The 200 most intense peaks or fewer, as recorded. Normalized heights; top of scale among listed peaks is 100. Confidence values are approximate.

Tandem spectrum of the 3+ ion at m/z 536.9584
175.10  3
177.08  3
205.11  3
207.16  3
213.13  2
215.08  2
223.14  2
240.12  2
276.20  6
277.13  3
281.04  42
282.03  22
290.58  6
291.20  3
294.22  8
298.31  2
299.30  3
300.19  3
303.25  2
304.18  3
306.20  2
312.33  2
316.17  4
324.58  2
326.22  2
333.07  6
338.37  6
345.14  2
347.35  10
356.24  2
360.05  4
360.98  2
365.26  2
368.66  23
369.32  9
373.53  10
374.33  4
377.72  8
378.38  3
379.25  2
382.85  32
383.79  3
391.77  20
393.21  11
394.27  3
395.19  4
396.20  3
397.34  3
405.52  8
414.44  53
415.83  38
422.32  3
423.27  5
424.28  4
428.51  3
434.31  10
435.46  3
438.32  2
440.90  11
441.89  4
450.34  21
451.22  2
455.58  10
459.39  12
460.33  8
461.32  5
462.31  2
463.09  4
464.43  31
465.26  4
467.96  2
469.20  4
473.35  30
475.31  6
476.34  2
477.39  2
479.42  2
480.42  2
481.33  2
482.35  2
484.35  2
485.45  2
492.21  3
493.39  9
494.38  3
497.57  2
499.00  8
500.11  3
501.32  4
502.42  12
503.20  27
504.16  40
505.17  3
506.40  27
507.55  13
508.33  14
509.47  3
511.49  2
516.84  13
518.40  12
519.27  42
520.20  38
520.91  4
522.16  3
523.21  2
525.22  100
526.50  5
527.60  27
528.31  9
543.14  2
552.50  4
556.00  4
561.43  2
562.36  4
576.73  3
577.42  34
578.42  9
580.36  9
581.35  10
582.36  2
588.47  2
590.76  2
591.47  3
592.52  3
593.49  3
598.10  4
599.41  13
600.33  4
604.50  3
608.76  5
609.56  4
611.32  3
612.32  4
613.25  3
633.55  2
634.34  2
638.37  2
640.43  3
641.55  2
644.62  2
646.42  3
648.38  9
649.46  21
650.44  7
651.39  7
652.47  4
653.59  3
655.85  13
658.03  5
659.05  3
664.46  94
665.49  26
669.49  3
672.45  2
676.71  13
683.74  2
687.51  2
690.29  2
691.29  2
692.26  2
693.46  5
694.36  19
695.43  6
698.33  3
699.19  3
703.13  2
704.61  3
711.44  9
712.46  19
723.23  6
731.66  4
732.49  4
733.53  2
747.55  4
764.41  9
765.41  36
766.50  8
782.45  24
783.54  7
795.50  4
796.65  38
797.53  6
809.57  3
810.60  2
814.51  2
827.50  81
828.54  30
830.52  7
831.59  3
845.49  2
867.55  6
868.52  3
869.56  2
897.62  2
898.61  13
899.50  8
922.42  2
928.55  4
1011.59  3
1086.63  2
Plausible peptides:
  QEKPDLAYSAIVFK (99%)
PTMs: none
Mass error: -1.6 ppm
Intensity explained: 37%
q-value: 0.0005
Precursor neutral mass: 1607.853 Da
Labelled peaks:
294.22 y2
382.85 b7-18(2+)
391.77 b7(2+)
393.21 y3
394.27 y3 iso1
414.44 y7(2+)
440.90 y8-18(2+)
464.43 b8-18(2+)
473.35 b8(2+)
506.40 y4
516.84 b9(2+)
577.42 y5
578.42 y5 iso1
580.36 b5-18
581.35 b5-17
582.36 b5-17 iso1
649.46 b12-18(2+)
664.46 y6
665.49 y6 iso1
676.71 y12(2+)
694.36 b6-17
695.43 b6-17 iso1
711.44 b6
764.41 b7-18
782.45 b7
783.54 b7 iso1
827.50 y7
828.54 y7 iso1
898.61 y8
899.50 y8 iso1
1011.59 y9

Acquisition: Experimental condition: run type: fraction series; organism: Methanosaeta and Candidatus Velamenicoccus archaeovorus (enrichment culture); material: cells; medium: methanogenic medium with limonene as carbon source; extract: 10 000 S pellet (10kS cells); fraction: gel slice 02. The proteins underwent trypsin digestion. Fragmentation: CID; instrument: LTQ Orbitrap Velos. Fragments were measured at unit resolution, so match them within 0.5 m/z.